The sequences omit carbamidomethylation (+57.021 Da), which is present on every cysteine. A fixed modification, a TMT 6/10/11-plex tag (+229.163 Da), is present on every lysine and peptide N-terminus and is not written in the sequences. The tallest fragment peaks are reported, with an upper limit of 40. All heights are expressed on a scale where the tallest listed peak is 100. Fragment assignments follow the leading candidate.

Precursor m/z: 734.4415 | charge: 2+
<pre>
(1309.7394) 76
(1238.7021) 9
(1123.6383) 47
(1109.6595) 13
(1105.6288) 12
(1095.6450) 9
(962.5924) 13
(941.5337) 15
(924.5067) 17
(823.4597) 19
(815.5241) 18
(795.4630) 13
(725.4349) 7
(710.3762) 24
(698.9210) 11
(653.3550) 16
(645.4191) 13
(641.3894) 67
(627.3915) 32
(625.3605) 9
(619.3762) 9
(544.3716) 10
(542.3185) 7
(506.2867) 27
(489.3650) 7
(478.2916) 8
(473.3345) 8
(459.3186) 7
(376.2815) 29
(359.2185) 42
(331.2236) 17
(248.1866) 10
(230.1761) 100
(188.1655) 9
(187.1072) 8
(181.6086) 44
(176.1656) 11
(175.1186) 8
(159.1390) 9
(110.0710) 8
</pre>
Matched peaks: y2 +PA (187.1072); y3 +K (544.3716); y4 +T (645.4191); y6 +GL (815.5241); y7 +F (962.5924); y8 +F (1109.6595); b1 +E (359.2185); b2 +F (506.2867); b3 +F (653.3550); b4 +G (710.3762); b5 +L (823.4597); b6 +T (924.5067); b7²⁺ +K (641.3894); a1 (331.2236); a2 (478.2916); a3 (625.3605); a5 (795.4630); precursor-H2O²⁺ (725.4349); internal TK (459.3186)
First choice: EFFGLTKPA (firm, 99%)
Molecular formula: C65[13C]8H112N12[15N]2O17 | Theoretical neutral mass: 1466.8539 Da | Precursor error: +9.9 ppm | Share of listed intensity explained: 42% | From protein: Bifunctional riboflavin kinase/FMN adenylyltransferase (ribF, P0AG42) | Order taken from the database: P8-A9

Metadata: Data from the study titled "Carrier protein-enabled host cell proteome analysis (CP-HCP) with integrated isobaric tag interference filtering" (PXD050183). Species sampled: Escherichia coli. Sample details: strain: DH5-alpha; material: cell lysate digest; medium: LB broth. The digest was prepared with trypsin. The instrument was Orbitrap Fusion, and the fragmentation method was HCD.